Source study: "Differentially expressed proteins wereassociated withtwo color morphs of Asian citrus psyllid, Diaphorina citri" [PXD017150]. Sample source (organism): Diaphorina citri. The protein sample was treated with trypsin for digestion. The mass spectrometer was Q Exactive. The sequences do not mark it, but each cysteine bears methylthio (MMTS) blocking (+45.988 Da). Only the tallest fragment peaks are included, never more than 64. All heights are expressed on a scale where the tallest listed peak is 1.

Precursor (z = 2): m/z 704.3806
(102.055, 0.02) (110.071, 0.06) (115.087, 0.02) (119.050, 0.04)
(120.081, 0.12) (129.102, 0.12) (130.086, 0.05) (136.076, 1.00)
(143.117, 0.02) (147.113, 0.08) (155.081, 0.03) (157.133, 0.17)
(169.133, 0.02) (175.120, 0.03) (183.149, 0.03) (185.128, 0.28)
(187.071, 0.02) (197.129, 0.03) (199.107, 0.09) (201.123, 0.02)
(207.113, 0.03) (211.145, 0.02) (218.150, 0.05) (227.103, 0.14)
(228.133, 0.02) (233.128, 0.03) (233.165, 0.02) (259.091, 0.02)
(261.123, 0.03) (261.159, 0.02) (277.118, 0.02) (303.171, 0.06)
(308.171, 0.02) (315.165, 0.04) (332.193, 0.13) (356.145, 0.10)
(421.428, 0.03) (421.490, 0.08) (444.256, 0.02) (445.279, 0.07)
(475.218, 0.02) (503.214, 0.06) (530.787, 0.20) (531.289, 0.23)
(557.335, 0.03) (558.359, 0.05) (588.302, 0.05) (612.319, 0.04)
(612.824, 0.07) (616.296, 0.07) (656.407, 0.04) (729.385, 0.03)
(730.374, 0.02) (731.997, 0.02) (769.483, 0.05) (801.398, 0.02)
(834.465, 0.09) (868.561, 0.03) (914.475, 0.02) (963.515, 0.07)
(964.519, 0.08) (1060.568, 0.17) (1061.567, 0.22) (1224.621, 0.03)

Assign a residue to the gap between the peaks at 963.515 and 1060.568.
The residue matching the gap of 97.053 is proline (P), residue mass 97.053.

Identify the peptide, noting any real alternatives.
IAYPEEFLINAK, probability 99%

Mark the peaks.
{"immonium E": 102.055, "immonium F": 120.081, "y1-H2O+": 129.102, "y1-NH3+": 130.086, "immonium Y": 136.076, "y1+": 147.113, "a2+": 157.133, "b2+": 185.128, "PE-CO internal": 199.107, "y2-NH3+": 201.123, "y2+": 218.150, "PE internal": 227.103, "IN internal": 228.133, "YP-CO internal": 233.128, "FL-CO internal": 233.165, "EE internal": 259.091, "YP internal": 261.123, "FL internal": 261.159, "EF internal": 277.118, "y3-NH3+": 315.165, "y3+": 332.193, "PEE internal": 356.145, "y4+": 445.279, "PEEF internal": 503.214, "y9++": 530.787, "y9++ M+1": 531.289, "y5+": 558.359, "y10++": 612.319, "PEEFL internal": 616.296, "PEEFLI internal": 729.385, "y7+": 834.465, "y8+": 963.515, "y9+": 1060.568, "y9+ M+1": 1061.567}

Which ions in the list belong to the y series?
y1, y2, y3, y4, y5, y7, y8, y9 and y10.

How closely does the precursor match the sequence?
Against the calculated m/z of 704.3796, the error is +1.5 ppm.